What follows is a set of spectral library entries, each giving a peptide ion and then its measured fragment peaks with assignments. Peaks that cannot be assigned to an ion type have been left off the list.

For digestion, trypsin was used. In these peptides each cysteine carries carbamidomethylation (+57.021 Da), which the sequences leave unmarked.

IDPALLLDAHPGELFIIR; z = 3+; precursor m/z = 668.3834
1267.674 (86) "y11"
1152.652 (106) "y10"
1081.618 (153) "y9"
944.555 (999) "y8"
888.513 (109) "y16^2+i"
888.012 (88) "y16^2"
847.502 (112) "y7"
803.969 (251) "y14^2"
747.428 (287) "y13^2"
690.885 (238) "y12^2"
634.340 (104) "y11^2"
592.344 (128) "y16^3"
576.829 (110) "y10^2"
541.311 (64) "y9^2"
510.293 (91) "b5"
472.781 (111) "y8^2"
437.213 (72) "int(LDAH)"
413.240 (66) "int(LLDA)"
397.208 (101) "b4"
395.265 (101) "int(PALL)"
326.171 (83) "b3"
284.124 (122) "int(DPA)"
282.181 (298) "int(PAL)"
229.118 (222) "b2"
201.123 (181) "a2"
175.119 (198) "y1"
120.081 (322) "imm(F)"
110.071 (186) "imm(H)"
ID confidence: secure, 99%

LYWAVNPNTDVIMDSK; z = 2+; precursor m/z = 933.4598
1589.755 (18) "y14"
1403.680 (133) "y13"
1332.644 (189) "y12"
1233.575 (533) "y11"
1216.553 (87) "y11-17"
1215.563 (40) "y11-18"
1119.533 (999) "y10"
1102.514 (61) "y10-17"
1101.525 (58) "y10-18"
1022.480 (83) "y9"
908.437 (96) "y8"
807.391 (61) "y7"
747.381 (45) "b6"
730.356 (50) "b6-17"
692.364 (139) "y6"
640.328 (105) "int(PNTDVI)"
633.337 (109) "b5"
605.344 (49) "a5"
593.295 (220) "y5"
560.269 (58) "y10^2"
534.270 (396) "b4"
527.245 (136) "int(PNTDV)"
520.255 (57) "int(YWAV)"
506.275 (55) "a4"
480.211 (191) "y4"
471.234 (46) "int(WAVN)"
463.233 (346) "b3"
428.177 (91) "int(PNTD)"
421.187 (191) "int(YWA)"
357.192 (110) "int(WAV)"
350.149 (119) "int(YW)"
349.171 (84) "y3"
331.161 (13) "y3-18"
331.126 (17) "int(NTD)"
322.154 (41) "int(YW-28)"
313.150 (53) "int(PNT)"
285.155 (14) "int(AVN)"
277.154 (261) "b2"
258.123 (282) "int(WA)"
249.159 (217) "a2"
234.145 (139) "y2"
230.128 (88) "int(WA-28)"
214.118 (18) "int(VN)"
212.103 (22) "int(NP)"
171.112 (14) "int(AV)"
159.091 (656) "imm(W)"
147.113 (38) "y1"
136.076 (151) "imm(Y)"
129.102 (53) "y1-18"
ID confidence: secure, 99%

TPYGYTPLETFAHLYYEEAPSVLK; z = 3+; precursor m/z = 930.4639
1448.738 (115) "y12"
1311.675 (252) "y11"
1215.110 (418) "y21^2+i"
1214.601 (226) "y21^2"
1198.593 (370) "y10"
1104.560 (95) "y19^2"
1054.040 (648) "y18^2"
1035.529 (337) "y9"
884.448 (83) "y15^2"
872.478 (88) "y8"
739.850 (107) "b13^2"
614.384 (96) "y6"
582.256 (109) "b5"
564.243 (85) "b5-18"
554.260 (106) "a5"
543.349 (418) "y5"
419.192 (112) "b4"
397.246 (86) "int(PSVL)"
384.151 (68) "int(YGY)"
362.170 (217) "b3"
344.162 (74) "b3-18"
318.144 (77) "int(PYG)"
312.192 (80) "int(TPL)"
284.159 (93) "int(PSV)"
260.196 (266) "y2"
243.133 (224) "int(LE)"
221.092 (106) "int(YG)"
215.139 (351) "y4-17^2"
211.144 (129) "int(PL)"
199.107 (284) "b2"
185.092 (131) "int(PS)"
183.149 (129) "int(PL-28)"
171.113 (515) "a2"
147.112 (466) "y1"
136.076 (999) "imm(Y)"
130.086 (198) "y1-17"
129.102 (318) "y1-18"
120.081 (539) "imm(F)"
110.071 (338) "imm(H)"
ID confidence: secure, 99%

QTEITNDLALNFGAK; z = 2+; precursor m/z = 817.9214
1405.722 (191) "y13"
1276.686 (225) "y12"
1163.603 (999) "y11"
1146.574 (177) "y11-17"
1062.556 (497) "y10"
968.463 (125) "b9-18"
948.516 (397) "y9"
833.486 (392) "y8"
809.419 (632) "parent-18^2+i"
808.915 (522) "parent-18^2"
785.336 (57) "b7-17"
784.346 (135) "b7-18"
720.402 (505) "y7"
649.365 (480) "y6"
556.262 (178) "b5-17"
536.282 (595) "y5"
519.255 (161) "y5-17"
472.240 (91) "b4"
455.213 (135) "b4-17"
454.230 (189) "b4-18"
422.238 (385) "y4"
414.197 (106) "int(NDLA)"
359.155 (410) "b3"
342.128 (284) "b3-17"
341.145 (466) "b3-18"
331.124 (142) "int(TND)"
329.182 (60) "int(ITN)"
311.170 (48) "int(ITN-18)"
275.171 (281) "y3"
258.144 (56) "y3-17"
243.133 (100) "int(EI)"
231.097 (109) "int(TE)"
230.113 (524) "b2"
230.077 (54) "int(ND)"
229.118 (63) "int(DL)"
228.134 (124) "int(LN)"
218.149 (127) "y2"
216.097 (154) "int(TN)"
215.139 (268) "int(IT)"
213.087 (268) "b2-17"
212.102 (362) "b2-18"
202.118 (184) "a2"
201.123 (187) "y2-17"
197.128 (156) "int(IT-18)"
187.144 (99) "int(IT-28)"
185.128 (51) "int(LA)"
157.133 (114) "int(LA-28)"
147.112 (414) "y1"
130.086 (236) "y1-17"
129.102 (442) "y1-18"
120.081 (330) "imm(F)"
102.055 (200) "imm(E)"
101.071 (126) "a1"
ID confidence: secure, 99%

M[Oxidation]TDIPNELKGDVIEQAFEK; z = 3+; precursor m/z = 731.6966
1263.656 (161) "y11"
1135.557 (397) "y10"
1078.544 (41) "y9"
973.500 (109) "y17^2+i"
972.994 (83) "y17^2"
963.514 (83) "y8"
915.488 (114) "y16^2"
864.450 (166) "y7"
858.942 (999) "y15^2"
850.434 (79) "y15-17^2"
810.412 (103) "y14^2"
751.360 (159) "y6"
688.873 (80) "y12^2"
622.320 (105) "y5"
582.325 (108) "int(PNELK)"
494.260 (116) "y4"
477.201 (41) "b4"
459.191 (42) "b4-18"
454.228 (200) "int(IPNE)"
449.206 (125) "a4"
423.223 (110) "y3"
364.117 (288) "b3"
346.106 (80) "b3-18"
341.145 (251) "int(PNE)"
328.186 (377) "int(DVI)"
300.119 (41) "b3-64"
276.155 (75) "y2"
258.145 (44) "y2-18"
249.090 (371) "b2"
221.095 (143) "a2"
185.092 (43) "b2-64"
147.113 (209) "y1"
130.086 (118) "y1-17"
129.102 (376) "y1-18"
120.081 (440) "imm(F)"
102.055 (89) "imm(E)"
101.071 (49) "imm(Q)"
ID confidence: secure, 99%